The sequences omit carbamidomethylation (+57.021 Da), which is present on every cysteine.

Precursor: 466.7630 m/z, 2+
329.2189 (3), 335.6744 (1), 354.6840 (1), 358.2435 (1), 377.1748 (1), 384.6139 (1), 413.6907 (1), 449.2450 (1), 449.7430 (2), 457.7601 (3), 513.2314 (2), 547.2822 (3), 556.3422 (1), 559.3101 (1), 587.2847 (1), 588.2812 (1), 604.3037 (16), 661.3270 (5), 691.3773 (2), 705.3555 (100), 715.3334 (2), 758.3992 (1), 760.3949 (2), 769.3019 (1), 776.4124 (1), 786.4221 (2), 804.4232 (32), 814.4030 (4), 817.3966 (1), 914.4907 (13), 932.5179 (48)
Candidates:
* KVTGGLSDR: 0.99
Chemical formula: C38H69N13O14 | Calculated mass: 931.5087 Da | Precursor error: +2.9 ppm | Matched intensity: 83% | Neutral mass: 931.511 Da | Residues the ladder does not order: G5-L6, S7-D8
Fragment matches: b3 at 329.22, y3 at 377.17, precursor-H2O^2 at 457.76, y5 at 547.28, b6 at 556.34, y6-NH3 at 587.28, y6 at 604.30, y7 at 705.36, b8 at 758.40, y8-H2O at 786.42, y8 at 804.42, precursor at 932.52

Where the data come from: The digest was prepared with trypsin. MS used: timsTOF HT.